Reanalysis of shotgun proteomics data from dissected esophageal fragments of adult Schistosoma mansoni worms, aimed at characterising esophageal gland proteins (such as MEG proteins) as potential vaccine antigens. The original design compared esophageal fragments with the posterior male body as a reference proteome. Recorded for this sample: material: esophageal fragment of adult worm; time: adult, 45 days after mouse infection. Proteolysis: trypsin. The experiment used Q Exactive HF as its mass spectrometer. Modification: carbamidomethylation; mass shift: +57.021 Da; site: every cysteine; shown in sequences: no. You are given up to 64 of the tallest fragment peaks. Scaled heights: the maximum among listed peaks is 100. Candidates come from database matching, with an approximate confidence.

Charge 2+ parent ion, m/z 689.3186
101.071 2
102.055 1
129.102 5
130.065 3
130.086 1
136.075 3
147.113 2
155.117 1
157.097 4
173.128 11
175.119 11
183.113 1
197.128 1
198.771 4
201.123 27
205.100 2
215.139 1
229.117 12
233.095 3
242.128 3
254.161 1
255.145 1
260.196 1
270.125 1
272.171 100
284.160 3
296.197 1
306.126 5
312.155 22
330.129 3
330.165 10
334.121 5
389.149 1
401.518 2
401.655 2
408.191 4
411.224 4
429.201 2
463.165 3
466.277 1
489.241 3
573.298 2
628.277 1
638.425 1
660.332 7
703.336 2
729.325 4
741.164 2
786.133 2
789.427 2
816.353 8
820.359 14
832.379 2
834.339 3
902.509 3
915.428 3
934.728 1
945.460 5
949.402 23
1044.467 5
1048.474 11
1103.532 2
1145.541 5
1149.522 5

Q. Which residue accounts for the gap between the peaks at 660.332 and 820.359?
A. A gap of 160.027 fits cysteine (C) with carbamidomethylation, residue mass 160.031.

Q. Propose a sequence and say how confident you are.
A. DLTVECSVSDPR
Posterior probability: 99%

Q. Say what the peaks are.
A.
- 175.119: y1
- 272.171: y2
- 573.298: y5
- 660.332: y6
- 820.359: y7
- 949.402: y8
- 1048.474: y9
- 1149.522: y10
- 229.117: b2
- 330.165: b3
- 254.161: y2-H2O
- 255.145: y2-NH3
- 312.155: b3-H2O
- 411.224: b4-H2O
- 201.123: a2
- 197.128: LT-H2O internal
- 215.139: LT internal
- 389.149: VEC internal
- 102.055: imm. E

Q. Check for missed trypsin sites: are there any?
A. There are none.

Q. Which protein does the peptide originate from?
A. non-specific serine/threonine protein kinase (A0A5K4ELN3), residues 708 to 719 (not unique: other genes encoding it, 1).